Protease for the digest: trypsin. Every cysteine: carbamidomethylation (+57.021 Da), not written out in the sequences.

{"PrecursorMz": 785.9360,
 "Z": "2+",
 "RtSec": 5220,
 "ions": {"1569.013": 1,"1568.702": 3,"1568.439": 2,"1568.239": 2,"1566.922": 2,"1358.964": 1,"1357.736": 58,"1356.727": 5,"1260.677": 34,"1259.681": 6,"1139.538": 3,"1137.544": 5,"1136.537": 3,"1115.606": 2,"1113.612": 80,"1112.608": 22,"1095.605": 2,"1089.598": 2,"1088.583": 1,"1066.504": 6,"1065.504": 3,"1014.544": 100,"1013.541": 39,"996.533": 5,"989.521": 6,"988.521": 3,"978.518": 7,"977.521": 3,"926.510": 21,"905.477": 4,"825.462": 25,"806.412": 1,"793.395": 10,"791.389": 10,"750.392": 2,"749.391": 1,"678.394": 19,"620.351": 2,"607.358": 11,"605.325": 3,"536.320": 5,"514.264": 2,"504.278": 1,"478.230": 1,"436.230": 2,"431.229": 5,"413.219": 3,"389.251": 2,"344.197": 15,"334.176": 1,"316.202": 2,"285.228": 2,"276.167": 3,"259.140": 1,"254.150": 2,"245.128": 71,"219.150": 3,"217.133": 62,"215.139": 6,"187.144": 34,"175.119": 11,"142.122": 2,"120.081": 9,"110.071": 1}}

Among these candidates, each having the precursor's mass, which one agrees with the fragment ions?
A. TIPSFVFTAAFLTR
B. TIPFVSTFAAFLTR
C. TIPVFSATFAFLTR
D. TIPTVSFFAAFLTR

Pick B, TIPFVSTFAAFLTR. Match counts for b and y ions: 10 for A, 13 for B, 10 for C and 10 for D.

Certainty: very high
Peaks accounted for:
* 1013.541 = y9
* 187.144 = a2
* 825.462 = y7
* 1112.608 = y10
* 926.510 = y8
* 678.394 = y6
* 344.197 = int(PFV)
* 607.358 = y5
* 175.119 = y1
* 120.081 = F immonium
* 215.139 = b2
* 1259.681 = y11
* 1356.727 = y12
* 536.320 = y4
* 431.229 = int(PFVS)
* 276.167 = y2
* 389.251 = y3
* 259.140 = y2-17
* 334.176 = int(FVS)
Likely co-fragmented peptide: VQHALAEGLSVIACIGETLSER (3+, m/z 785.08): b4 436.230, y4 504.278, y5 605.325, b6 620.351, b7 749.391, y7 791.389, b8 806.412